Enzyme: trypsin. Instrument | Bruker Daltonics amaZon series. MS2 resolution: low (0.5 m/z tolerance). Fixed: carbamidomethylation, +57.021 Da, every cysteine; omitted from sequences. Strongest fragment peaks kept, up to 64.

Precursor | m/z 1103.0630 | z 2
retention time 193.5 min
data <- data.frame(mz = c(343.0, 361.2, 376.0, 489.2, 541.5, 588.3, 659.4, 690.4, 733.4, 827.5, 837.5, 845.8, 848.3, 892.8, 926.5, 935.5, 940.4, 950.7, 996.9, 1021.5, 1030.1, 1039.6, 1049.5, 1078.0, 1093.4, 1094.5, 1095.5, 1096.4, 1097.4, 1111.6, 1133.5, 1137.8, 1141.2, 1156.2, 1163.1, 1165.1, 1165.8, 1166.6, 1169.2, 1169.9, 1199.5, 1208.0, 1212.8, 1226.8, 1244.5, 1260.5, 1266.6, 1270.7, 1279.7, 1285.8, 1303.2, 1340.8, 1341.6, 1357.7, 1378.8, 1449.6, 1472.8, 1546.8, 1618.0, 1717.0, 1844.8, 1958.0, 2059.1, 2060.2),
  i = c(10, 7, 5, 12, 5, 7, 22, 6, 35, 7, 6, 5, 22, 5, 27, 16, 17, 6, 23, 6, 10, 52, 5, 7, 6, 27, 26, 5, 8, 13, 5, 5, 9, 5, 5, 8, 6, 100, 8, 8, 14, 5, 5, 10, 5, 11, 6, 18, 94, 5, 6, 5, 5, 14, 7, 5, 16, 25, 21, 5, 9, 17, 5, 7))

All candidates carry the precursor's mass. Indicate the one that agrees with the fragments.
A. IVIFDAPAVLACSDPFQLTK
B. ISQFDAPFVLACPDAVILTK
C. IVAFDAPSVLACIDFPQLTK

A, peptide IVIFDAPAVLACSDPFQLTK.

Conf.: firm
Assignments: {"y3": 361.2, "y4": 489.2, "b5": 588.3, "b6": 659.4, "y6": 733.4, "b8": 827.5, "y7": 848.3, "b9": 926.5, "y8": 935.5, "y17^2": 940.4, "y18^2": 996.9, "b10-H2O": 1021.5, "b10": 1039.6, "y9": 1095.5, "y9 13C": 1096.4, "y10": 1166.6, "b12": 1270.7, "y11": 1279.7, "b13": 1357.7, "y12": 1378.8, "y13": 1449.6, "b14": 1472.8, "y14": 1546.8, "y15": 1618.0, "b16": 1717.0, "b17": 1844.8, "b18": 1958.0, "b19": 2059.1, "b19 13C": 2060.2}